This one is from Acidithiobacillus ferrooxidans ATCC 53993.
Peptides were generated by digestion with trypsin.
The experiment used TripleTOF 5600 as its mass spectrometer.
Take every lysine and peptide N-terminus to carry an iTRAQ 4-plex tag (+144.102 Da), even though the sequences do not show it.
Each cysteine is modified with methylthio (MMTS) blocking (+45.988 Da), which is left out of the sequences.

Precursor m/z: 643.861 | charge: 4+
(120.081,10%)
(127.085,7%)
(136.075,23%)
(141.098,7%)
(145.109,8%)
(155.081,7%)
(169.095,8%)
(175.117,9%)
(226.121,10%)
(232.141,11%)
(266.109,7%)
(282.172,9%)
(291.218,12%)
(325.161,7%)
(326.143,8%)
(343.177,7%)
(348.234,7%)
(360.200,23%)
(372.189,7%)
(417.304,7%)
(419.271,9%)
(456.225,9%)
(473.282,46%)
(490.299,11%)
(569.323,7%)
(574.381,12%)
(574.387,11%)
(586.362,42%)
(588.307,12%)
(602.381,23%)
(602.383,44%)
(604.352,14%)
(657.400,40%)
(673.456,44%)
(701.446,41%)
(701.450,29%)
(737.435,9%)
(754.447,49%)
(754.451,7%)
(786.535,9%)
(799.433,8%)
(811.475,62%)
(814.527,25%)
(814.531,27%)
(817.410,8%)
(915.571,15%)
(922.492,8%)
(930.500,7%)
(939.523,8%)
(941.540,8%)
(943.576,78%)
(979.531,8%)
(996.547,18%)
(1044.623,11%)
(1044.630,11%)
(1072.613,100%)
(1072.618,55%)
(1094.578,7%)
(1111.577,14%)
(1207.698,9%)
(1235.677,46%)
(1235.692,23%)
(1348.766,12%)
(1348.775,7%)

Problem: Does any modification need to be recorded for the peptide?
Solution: Modifications to report: none.

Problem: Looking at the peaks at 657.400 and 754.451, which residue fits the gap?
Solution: With a residue mass of 97.053, proline (P) matches the gap of 97.051.

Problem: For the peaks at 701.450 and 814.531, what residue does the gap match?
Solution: It works out to 113.081, which fits leucine or isoleucine (L/I) (residue mass 113.084).

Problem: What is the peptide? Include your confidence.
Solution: KGQVLEEYILDGQGPALIQGR
Confidence: 99%

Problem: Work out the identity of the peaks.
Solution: 127.085 is int GP-CO, 136.075 is imm. Y, 145.109 is cleaved tag, 155.081 is int GP, 169.095 is int PA, 175.117 is y1+, 232.141 is y2+, 343.177 is y3-NH3+, 360.200 is y3+, 417.304 is b1+, 473.282 is y4+, 574.387 is a3+, 586.362 is y5+, 602.383 is b3+, 657.400 is y6+, 673.456 is a4+, 701.450 is b4+, 737.435 is y7-NH3+, 754.451 is y7+, 786.535 is a5+, 811.475 is y8+, 814.531 is b5+, 922.492 is y9-NH3+, 939.523 is y9+, 943.576 is b6+, 979.531 is y10-NH3+, 996.547 is y10+, 1044.623 is a7+, 1072.618 is b7+, 1111.577 is y11+, 1235.692 is b8+, 1348.775 is b9+

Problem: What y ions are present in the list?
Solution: y1, y2, y3, y4, y5, y6, y7, y8, y9, y10 and y11.